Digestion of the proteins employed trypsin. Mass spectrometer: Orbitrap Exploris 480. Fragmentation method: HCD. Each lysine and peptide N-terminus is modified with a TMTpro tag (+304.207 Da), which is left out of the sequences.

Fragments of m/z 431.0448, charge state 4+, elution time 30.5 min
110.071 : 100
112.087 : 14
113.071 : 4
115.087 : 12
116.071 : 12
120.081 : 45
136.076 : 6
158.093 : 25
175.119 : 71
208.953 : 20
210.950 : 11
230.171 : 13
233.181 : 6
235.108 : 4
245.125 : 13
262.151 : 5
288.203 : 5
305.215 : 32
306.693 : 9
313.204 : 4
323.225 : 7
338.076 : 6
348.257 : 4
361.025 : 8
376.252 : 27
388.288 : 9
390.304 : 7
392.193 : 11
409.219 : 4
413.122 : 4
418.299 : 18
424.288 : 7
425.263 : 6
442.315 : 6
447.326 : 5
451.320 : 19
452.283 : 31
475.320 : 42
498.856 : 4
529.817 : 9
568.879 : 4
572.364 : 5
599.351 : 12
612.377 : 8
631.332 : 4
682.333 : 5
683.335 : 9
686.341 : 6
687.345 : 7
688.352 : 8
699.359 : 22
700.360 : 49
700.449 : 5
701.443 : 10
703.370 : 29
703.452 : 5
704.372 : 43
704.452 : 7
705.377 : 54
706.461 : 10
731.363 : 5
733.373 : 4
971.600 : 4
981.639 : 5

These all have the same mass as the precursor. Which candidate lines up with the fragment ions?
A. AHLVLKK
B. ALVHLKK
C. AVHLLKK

C; AVHLLKK. Matching the b and y ions to the spectrum gives 5 for A, 5 for B and 8 for C.

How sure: 0.99
Peak identities: Imm-H at 110.07, intact tag at 305.22, b3^2+ at 306.69, a1 at 348.26, b1 at 376.25, b6^3+ at 424.29, y2^2+ at 442.32, a2 at 447.33, y1 at 451.32, b2 at 475.32, y3^2+ at 498.86, b3 at 612.38